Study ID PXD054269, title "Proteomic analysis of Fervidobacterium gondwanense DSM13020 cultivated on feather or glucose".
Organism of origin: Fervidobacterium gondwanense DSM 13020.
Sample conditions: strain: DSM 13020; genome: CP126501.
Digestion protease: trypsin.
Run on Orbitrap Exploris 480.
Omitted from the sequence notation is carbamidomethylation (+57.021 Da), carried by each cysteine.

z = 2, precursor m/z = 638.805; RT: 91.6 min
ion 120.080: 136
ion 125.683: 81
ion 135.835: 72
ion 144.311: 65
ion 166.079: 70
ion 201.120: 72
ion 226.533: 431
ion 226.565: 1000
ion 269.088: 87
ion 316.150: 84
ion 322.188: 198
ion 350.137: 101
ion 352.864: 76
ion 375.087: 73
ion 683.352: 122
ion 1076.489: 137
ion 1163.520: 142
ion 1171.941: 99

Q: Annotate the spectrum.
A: 322.188 = y2 +FR | 683.352 = y5 +FVD | 1076.489 = y8 +DFM | 1163.520 = y9 +S | 316.150 = b3 +ISD | 350.137 = internal-SDF | 120.080 = imm F

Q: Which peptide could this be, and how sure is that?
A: ISDFMFVDFR
Certainty: secure, 99%

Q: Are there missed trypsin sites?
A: It has none.

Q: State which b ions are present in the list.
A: b3.

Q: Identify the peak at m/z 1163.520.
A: m/z 1163.520 = y9; the last 9 residues (SDFMFVDFR), charge 1+.